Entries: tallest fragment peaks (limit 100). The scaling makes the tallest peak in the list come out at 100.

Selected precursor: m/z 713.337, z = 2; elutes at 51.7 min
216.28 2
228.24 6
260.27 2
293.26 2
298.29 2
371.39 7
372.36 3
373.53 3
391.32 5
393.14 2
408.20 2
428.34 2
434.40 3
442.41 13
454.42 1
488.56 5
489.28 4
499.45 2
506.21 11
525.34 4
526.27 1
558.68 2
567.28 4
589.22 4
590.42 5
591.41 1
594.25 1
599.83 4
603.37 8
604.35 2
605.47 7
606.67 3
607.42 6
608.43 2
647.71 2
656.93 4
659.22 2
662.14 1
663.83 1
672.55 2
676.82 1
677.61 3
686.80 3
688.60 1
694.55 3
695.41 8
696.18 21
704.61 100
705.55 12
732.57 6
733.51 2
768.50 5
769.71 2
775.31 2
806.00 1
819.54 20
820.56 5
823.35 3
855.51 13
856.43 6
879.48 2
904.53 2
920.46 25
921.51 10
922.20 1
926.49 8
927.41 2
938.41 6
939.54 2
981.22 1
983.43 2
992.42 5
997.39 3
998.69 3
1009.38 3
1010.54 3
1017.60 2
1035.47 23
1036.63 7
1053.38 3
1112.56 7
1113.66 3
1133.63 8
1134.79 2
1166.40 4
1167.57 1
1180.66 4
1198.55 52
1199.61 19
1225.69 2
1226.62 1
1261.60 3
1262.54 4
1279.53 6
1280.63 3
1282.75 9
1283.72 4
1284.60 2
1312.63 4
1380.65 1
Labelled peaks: 228.24 b_2, 391.32 b_3, 489.28 b_4-NH3, 506.21 b_4, 589.22 b_5-H2O, 599.83 y_10++, 603.37 y_5, 604.35 y_5 M+1, 607.42 b_5, 608.43 b_5 M+1, 656.93 y_11++, 704.61 parent-H2O++, 819.54 y_7, 820.56 y_7 M+1, 823.35 b_7, 920.46 y_8, 921.51 y_8 M+1, 938.41 b_8, 939.54 b_8 M+1, 1035.47 y_9, 1036.63 y_9 M+1, 1053.38 b_9, 1166.40 b_10, 1167.57 b_10 M+1, 1180.66 y_10-H2O, 1198.55 y_10, 1199.61 y_10 M+1, 1261.60 b_11-H2O, 1262.54 b_11-NH3, 1279.53 b_11, 1280.63 b_11 M+1, 1312.63 y_11
Peptide: INYDTSEDDLLK
Certainty: 90%
Modifications: none
Elemental formula: C61H96N14O25
Monoisotopic mass: 1424.6671 Da
Explained intensity: 58%
Residues whose order the peaks leave open: S6-E7

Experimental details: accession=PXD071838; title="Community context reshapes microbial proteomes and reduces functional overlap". The proteins had been digested by trypsin. Ions fragmented via CID. Low-resolution MS/MS; allow 0.5 m/z on fragment masses.